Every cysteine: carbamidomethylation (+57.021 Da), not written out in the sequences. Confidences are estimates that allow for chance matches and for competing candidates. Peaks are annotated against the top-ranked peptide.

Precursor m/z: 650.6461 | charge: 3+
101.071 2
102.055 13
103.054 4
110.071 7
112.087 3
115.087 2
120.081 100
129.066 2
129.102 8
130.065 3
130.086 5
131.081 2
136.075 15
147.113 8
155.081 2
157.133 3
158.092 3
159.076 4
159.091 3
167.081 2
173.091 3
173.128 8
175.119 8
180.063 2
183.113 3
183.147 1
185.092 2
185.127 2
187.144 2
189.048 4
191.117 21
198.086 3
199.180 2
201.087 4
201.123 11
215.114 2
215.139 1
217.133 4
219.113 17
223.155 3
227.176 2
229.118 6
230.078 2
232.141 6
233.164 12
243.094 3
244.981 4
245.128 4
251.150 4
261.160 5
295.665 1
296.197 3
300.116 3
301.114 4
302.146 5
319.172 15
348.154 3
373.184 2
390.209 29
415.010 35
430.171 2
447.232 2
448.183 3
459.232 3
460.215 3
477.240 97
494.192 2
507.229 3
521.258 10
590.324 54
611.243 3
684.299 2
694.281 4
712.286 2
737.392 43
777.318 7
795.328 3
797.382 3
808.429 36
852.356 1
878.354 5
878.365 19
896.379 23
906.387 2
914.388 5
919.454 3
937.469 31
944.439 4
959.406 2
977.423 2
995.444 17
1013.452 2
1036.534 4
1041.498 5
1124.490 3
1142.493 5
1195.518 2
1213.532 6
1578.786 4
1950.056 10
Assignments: 120.081: imm(F), 477.240: y5, 590.324: y6, 737.392: y7, 808.429: y8, 937.469: y9, 390.209: y4, 896.379: b9-H2O, 191.117: a2, 219.113: b2, 995.444: b10-H2O, 136.075: imm(Y), 319.172: y3, 102.055: imm(E), 233.164: internal-FI-CO, 201.123: internal-TV, 173.128: internal-TV-CO, 175.119: y1, 232.141: y2, 229.118: internal-VE, 1213.532: b12, 302.146: y3-NH3, 1142.493: b11, 914.388: b9, 261.160: internal-FI, 1036.534: y10, 201.087: internal-EA, 159.076: internal-SA, 301.114: internal-AGGD, 694.281: b7-H2O, 795.328: b8-H2O, 611.243: b6, 919.454: y9-H2O, 448.183: b5, 158.092: y1-NH3, 173.091: internal-EA-CO, 348.154: internal-EAF, 1124.490: b11-H2O, 112.087: imm(R-NH3), 183.113: internal-TV-H2O, 460.215: y5-NH3, 459.232: y5-H2O, 1195.518: b12-H2O, 131.081: internal-SA-CO, 101.071: internal-AG-CO, 684.299: a7, 1013.452: b10, 712.286: b7, 373.184: y4-NH3, 129.066: internal-AG, 430.171: b5-H2O, 215.114: y2-NH3, 230.078: internal-GGD, 295.665: y6^2
ID: FAGGDYTTTVEAFISASGR (prob. 99%)
PTMs: none | Chemical formula: C86H128N22O30 | Calculated mass: 1948.9167 Da | Mass error: -0.1 ppm | Source protein: Bifunctional glutamate/proline--tRNA ligase (eprs1, A0A8M3ARK1)

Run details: Source species: Danio rerio. Conditions of this sample: material: larval heads. Peptides were produced with trypsin as the protease. Measured on Q Exactive. Multiply charged fragments may be listed at their singly charged m/z, since the data were charge-deconvoluted.